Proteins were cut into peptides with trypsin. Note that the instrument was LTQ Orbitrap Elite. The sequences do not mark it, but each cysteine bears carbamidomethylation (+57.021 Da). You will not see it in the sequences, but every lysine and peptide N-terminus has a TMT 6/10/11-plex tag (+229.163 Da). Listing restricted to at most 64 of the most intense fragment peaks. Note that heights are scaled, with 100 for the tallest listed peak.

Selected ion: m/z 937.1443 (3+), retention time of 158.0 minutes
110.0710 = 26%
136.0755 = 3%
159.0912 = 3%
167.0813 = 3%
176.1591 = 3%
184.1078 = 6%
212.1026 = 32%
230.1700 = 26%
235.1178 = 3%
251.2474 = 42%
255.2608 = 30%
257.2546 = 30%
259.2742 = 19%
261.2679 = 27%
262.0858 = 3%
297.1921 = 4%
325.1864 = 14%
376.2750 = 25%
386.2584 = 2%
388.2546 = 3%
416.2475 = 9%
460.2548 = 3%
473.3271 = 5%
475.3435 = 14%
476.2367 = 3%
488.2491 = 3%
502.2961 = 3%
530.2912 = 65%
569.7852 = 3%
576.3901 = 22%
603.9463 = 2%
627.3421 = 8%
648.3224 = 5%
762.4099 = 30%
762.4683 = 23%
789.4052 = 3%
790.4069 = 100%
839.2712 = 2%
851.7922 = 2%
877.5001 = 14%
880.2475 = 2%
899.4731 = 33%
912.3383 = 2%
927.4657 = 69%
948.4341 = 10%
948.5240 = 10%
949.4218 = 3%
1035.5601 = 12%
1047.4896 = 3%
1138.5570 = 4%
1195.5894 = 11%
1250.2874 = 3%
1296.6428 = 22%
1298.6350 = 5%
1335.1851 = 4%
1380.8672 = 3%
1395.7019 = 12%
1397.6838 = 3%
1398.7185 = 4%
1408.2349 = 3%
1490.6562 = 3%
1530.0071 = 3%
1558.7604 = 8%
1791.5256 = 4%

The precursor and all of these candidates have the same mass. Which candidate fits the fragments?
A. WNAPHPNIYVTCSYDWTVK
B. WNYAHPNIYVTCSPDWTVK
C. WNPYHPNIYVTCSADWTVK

Choice C (WNPYHPNIYVTCSADWTVK). Match counts for b and y ions: 7 for A, 7 for B and 18 for C.

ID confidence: 99%
Annotation: 790.4069 (b4) | 927.4657 (b5) | 530.2912 (b2) | 899.4731 (a5) | 212.1026 (NP internal) | 762.4099 (a4) | 230.1700 (whole tag) | 110.0710 (imm H) | 376.2750 (y1) | 762.4683 (y4) | 576.3901 (y3) | 1296.6428 (y9) | 475.3435 (y2) | 877.5001 (y5) | 325.1864 (PNI internal) | 1395.7019 (y10) | 1035.5601 (y7) | 1195.5894 (y8) | 948.5240 (y6) | 416.2475 (b1) | 627.3421 (b3) | 1558.7604 (y11) | 184.1078 (NP-CO internal) | 1138.5570 (b7) | 502.2961 (a2) | 159.0912 (imm W) | 136.0755 (imm Y) | 488.2491 (PNIY internal) | 388.2546 (a1) | 235.1178 (HP internal) | 1397.6838 (b9-NH3) | 569.7852 (b7++) | 262.0858 (TC internal)